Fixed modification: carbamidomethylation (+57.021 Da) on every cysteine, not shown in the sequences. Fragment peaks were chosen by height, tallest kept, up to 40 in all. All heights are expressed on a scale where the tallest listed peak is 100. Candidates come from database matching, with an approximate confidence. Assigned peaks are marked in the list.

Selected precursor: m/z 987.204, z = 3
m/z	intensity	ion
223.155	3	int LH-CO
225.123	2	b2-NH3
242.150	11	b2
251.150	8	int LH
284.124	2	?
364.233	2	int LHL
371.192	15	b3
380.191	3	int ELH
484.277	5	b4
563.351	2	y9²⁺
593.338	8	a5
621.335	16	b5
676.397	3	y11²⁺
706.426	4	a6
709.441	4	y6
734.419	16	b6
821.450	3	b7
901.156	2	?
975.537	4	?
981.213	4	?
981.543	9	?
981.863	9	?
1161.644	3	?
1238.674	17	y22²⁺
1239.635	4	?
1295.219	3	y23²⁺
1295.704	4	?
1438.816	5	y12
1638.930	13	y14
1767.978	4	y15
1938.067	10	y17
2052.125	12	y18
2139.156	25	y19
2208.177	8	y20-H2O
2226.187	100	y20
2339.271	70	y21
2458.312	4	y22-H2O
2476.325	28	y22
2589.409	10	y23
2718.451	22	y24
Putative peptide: LQELHLSSNGLESLSPEFLRPVPQLR (99%)
PTMs: none; Theoretical neutral mass: 2958.5927 Da; Explained intensity: 91%; Cleavages seen: 14 of 25; Organism: Homo sapiens; Stretches of unproven order: L1-Q2, G10-L11, S13-L14, P16-E17, F18-R20, P21-R26

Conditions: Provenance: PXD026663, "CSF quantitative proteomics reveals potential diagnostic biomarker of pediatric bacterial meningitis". Origin (species): Homo sapiens. Experimental condition: material: cerebrospinal fluid. Digestion: trypsin. Mass spectrometer used: Q Exactive. The software merged each recognised isotope cluster into one peak at charge 1.